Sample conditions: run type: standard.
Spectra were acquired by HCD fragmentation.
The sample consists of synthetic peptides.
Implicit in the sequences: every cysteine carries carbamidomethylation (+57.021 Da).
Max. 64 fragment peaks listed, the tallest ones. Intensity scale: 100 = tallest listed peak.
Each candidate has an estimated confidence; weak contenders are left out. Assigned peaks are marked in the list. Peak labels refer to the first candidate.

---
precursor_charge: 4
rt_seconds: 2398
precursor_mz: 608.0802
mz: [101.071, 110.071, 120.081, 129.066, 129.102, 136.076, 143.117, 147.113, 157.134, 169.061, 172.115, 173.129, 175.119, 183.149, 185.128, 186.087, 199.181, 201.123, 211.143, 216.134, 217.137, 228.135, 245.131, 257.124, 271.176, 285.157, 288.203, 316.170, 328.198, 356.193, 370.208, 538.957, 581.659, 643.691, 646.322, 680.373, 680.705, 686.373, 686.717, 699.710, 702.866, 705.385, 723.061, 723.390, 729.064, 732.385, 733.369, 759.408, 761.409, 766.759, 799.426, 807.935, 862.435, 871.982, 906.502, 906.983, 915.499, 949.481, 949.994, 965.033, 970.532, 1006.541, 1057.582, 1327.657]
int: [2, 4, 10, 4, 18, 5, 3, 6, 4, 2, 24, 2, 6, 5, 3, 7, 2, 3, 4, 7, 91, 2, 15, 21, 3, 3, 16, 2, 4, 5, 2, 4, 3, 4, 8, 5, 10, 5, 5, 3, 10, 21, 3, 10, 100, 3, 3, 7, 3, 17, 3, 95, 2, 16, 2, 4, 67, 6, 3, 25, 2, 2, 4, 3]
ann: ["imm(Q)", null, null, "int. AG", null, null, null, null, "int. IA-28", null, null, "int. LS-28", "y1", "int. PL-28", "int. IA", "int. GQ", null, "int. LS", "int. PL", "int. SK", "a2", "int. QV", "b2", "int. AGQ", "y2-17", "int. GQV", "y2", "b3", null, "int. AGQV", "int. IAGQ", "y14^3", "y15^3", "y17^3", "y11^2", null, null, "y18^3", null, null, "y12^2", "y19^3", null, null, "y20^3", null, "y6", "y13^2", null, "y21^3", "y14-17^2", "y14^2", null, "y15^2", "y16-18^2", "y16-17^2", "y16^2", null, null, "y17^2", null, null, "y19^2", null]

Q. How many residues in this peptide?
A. 22 residues long.

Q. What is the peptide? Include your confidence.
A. MIAGQVSKPLLSVRSEMNAELR (99%)

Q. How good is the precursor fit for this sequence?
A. Theory gives m/z 608.0805; the error is then -0.6 ppm.

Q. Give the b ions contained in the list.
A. b2 and b3.

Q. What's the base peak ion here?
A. m/z 729.064 = y20^3; the last 20 residues (AGQVSKPLLSVRSEMNAELR), charge 3+.

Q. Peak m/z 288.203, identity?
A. The peak at m/z 288.203 comes from y2, that is, the last 2 residues (LR), charge 1+.